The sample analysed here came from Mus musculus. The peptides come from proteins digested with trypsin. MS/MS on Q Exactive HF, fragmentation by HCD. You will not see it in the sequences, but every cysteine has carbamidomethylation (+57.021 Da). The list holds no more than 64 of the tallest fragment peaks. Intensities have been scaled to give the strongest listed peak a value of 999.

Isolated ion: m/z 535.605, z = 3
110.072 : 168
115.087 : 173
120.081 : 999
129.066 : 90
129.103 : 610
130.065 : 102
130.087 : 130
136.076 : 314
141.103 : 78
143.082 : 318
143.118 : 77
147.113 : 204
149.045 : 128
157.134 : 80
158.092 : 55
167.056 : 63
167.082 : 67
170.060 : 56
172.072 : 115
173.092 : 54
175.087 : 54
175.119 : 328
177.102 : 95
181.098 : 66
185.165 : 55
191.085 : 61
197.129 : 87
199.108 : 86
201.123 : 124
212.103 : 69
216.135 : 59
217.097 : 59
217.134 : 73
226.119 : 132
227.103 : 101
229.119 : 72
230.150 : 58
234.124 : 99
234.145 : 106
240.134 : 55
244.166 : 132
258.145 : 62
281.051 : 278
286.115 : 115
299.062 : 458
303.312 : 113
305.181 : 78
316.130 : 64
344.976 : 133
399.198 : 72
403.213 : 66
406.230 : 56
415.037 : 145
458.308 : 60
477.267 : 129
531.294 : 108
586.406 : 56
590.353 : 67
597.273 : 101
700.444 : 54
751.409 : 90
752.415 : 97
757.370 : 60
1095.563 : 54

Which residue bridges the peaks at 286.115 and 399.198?
A residue mass of 113.084, that of leucine or isoleucine (L/I), matches the observed gap of 113.083.

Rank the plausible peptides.
#1 NGNLPEFGDAIATASK (confident, 99%)

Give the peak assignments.
120.081: F immonium, 129.103: y1-H2O, 130.087: y1-NH3, 147.113: y1, 172.072: b2, 216.135: y2-H2O, 234.145: y2, 286.115: b3, 305.181: y3, 399.198: b4, 406.230: y4, 477.267: y5, 590.353: y6

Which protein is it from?
Talin-1 (Tln1, P26039), residues 1416 to 1431.

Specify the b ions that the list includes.
b2, b3 and b4.